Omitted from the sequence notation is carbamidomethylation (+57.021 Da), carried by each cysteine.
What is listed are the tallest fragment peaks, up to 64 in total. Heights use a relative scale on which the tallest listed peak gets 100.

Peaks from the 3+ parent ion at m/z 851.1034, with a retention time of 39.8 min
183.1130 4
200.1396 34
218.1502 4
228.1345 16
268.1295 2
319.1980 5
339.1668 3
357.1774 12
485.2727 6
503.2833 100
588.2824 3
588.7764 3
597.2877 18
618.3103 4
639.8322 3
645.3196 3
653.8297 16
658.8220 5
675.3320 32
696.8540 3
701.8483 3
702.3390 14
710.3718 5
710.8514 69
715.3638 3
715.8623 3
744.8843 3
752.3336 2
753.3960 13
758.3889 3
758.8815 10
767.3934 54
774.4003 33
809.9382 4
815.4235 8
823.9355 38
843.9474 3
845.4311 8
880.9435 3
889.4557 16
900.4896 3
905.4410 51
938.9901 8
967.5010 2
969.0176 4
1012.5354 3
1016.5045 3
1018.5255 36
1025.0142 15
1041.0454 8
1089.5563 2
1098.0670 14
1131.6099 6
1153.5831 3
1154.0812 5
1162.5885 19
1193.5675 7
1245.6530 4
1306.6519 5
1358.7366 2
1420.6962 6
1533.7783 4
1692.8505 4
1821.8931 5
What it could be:
  NLENGSHLRGDINILMVGDPSTAK (firm)
Mods: none
Molecular formula: C107H179N33O37S
Precursor mass error: +0.9 ppm
Protein match: DNA replication licensing factor MCM3 (MCM3, P24279)
Protein positions: 392-415
Protein's organism: Saccharomyces cerevisiae
Neutral mass: 2550.288 Da
Labelled peaks:
  200.1396 a2
  218.1502 y2
  228.1345 b2
  319.1980 y3
  339.1668 b3-H2O
  357.1774 b3
  485.2727 y5-H2O
  503.2833 y5
  588.2824 b11-H2O^2
  588.7764 b11-NH3^2
  597.2877 b11^2
  618.3103 y6
  645.3196 b12-NH3^2
  653.8297 b12^2
  675.3320 y7
  701.8483 b13-H2O^2
  702.3390 b13-NH3^2
  710.8514 b13^2
  752.3336 b7
  758.3889 b14-H2O^2
  758.8815 b14-NH3^2
  767.3934 b14^2
  774.4003 y8
  815.4235 b15-NH3^2
  823.9355 b15^2
  843.9474 y16^2
  845.4311 parent-NH3^3
  880.9435 b16-NH3^2
  889.4557 b16^2
  900.4896 y17^2
  905.4410 y9
  938.9901 b17^2
  967.5010 b18^2
  969.0176 y18^2
  1012.5354 y19^2
  1016.5045 b19-NH3^2
  1018.5255 y10
  1025.0142 b19^2
  1041.0454 y20^2
  1089.5563 y21-NH3^2
  1098.0670 y21^2
  1131.6099 y11
  1153.5831 y22-H2O^2
  1154.0812 y22-NH3^2
  1162.5885 y22^2
  1193.5675 b11
  1245.6530 y12
  1306.6519 b12
  1358.7366 y13
  1420.6962 b13
  1533.7783 b14

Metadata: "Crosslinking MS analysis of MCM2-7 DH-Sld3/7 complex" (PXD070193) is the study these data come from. Species of origin: Saccharomyces cerevisiae. The enzyme used for digestion was trypsin. Mass spectrometer: Orbitrap Fusion Lumos.